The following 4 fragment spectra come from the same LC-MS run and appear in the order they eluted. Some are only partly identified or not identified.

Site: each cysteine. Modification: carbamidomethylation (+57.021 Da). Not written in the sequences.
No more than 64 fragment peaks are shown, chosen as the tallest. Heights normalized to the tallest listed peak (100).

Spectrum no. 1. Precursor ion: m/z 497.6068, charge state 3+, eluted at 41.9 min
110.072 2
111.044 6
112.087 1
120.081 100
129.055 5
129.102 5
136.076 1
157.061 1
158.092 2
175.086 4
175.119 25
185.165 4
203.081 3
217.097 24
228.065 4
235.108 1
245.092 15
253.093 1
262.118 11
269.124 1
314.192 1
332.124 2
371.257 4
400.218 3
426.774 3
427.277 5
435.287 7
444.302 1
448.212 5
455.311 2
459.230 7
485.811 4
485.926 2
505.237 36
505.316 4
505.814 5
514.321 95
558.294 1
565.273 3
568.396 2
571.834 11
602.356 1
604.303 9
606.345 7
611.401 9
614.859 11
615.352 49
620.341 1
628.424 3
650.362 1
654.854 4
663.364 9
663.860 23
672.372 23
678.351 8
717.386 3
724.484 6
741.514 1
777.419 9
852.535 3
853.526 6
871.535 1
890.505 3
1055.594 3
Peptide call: FNSN[Deamidated]GTQLLALRR
Estimated confidence: 99%
Peaks accounted for:
immonium F	120.081
y9 2+	514.321
y11 2+	615.352
y1	175.119
y12 2+	672.372
y12-NH3 2+	663.860
b2-NH3	245.092
y10 2+	571.834
b2	262.118
y5-NH3	611.401
y12-H2O 2+	663.364
y11-H2O 2+	606.345
y7 2+	435.287
y6-NH3	724.484
y3-NH3	427.277
y9-H2O 2+ M+1	505.814
y6 2+	371.257
y9-H2O 2+	505.316
y8 2+	485.811
y5	628.424
y7-NH3	852.535
y7-NH3 2+	426.774
internal GTQL	400.218
b3-NH3	332.124
y1-NH3	158.092
y2-NH3	314.192
y6	741.514
y3	444.302
immonium R-NH3	112.087

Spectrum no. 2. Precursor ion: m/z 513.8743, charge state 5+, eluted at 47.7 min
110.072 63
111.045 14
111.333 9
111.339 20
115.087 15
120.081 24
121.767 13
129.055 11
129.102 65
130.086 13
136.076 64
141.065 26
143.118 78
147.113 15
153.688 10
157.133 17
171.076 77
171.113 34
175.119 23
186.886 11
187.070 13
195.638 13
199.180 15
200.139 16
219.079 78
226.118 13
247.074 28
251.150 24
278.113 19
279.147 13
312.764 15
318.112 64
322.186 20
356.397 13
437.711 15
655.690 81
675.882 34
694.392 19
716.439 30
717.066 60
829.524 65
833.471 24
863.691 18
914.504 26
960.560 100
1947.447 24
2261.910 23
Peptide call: VADMALHYANKYNIMLVRLNSK picked at isotope +1
Estimated confidence: 85%
Peaks accounted for:
y8	960.560
a2	143.118
y1-H2O	129.102
y7	829.524
immonium Y	136.076
internal ADM	318.112
immonium H	110.072
b2	171.113
y11 2+	675.882
y6	716.439
internal ALH	322.186
y1	147.113
y1-NH3	130.086

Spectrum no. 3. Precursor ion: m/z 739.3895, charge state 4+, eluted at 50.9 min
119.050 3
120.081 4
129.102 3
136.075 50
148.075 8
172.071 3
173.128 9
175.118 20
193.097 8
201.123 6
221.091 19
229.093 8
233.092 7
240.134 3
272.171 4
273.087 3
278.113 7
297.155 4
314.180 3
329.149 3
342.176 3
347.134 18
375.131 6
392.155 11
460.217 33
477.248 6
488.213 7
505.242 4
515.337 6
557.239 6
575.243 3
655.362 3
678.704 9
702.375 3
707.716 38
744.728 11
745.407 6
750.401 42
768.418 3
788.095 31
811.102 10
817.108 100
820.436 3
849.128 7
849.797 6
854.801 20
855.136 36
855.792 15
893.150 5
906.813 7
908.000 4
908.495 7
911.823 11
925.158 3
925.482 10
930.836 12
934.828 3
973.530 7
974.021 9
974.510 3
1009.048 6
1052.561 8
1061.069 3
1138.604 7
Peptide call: YGGNLSLQSAMSVRFNSNGTQLLALRR picked at isotope +1
Estimated confidence: 90%
Peaks accounted for:
y22 3+	817.108
immonium Y	136.075
y20 3+	750.401
y19 3+	707.716
y23 3+ M+1	855.136
y21 3+	788.095
y1	175.118
y23 3+	854.801
b2	221.091
y26 3+	930.836
b4	392.155
y25 3+	911.823
internal LS-CO	173.128
y18 3+	678.704
internal GGN	229.093
a2	193.097
y19-NH3 2+	1052.561
b5-NH3	488.213
b3	278.113
y16-NH3 2+ M+1	908.495
y17-NH3 2+	973.530
internal LS	201.123
y13 2+	745.407
y4	515.337
b4-NH3	375.131
a5	477.248
y18-NH3 2+	1009.048
b5	505.242
immonium F	120.081
y16-NH3 2+	908.000
internal GGNL	342.176
internal GN	172.071
b6-NH3	575.243
y19 2+	1061.069

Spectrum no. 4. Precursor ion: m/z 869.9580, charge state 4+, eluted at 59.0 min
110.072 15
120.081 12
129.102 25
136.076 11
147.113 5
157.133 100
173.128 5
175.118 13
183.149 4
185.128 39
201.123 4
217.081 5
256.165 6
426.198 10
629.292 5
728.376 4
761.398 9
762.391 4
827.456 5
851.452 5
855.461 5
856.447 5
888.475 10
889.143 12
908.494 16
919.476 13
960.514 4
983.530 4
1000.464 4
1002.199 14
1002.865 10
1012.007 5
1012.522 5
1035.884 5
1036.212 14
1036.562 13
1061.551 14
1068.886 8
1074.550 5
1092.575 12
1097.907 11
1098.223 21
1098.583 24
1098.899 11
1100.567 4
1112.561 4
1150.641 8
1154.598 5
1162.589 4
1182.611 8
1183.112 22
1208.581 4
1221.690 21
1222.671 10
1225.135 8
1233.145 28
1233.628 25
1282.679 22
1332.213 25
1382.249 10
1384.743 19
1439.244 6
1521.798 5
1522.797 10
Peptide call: AIADTGANVVVTGGKVADMALHYANKYNIMLVR picked at isotope +1
Estimated confidence: 75%
Close rivals: AIADTGAN[Deamidated]VVVTGGKVADMALHYANKYNIMLVR 15%
Either deamidation, or the instrument picked a heavier isotope.
Peaks accounted for, taking the likeliest candidate:
a2	157.133
b2	185.128
y22 2+	1233.145
y24 2+	1332.213
y21 2+ M+1	1183.112
y23 2+	1282.679
y10	1221.690
y11	1384.743
y7	908.494
immonium H	110.072
y18 2+	1061.551
y29 3+ M+1	1036.212
y28 3+	1002.199
y1	175.118
immonium Y	136.076
y31 3+	1097.907
y12 M+1	1522.797
y24 3+	888.475
y12 2+	761.398
y21 2+	1182.611
y9	1150.641
b3	256.165
y29 3+	1035.884
b24-H2O 2+	1154.598
y12	1521.798
internal DT	217.081
y17 2+	1012.007
internal VT-CO	173.128
y23 3+	855.461
internal VT	201.123

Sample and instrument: This one is from Homo sapiens. Proteolysis: trypsin. The peptide ions were fragmented by HCD.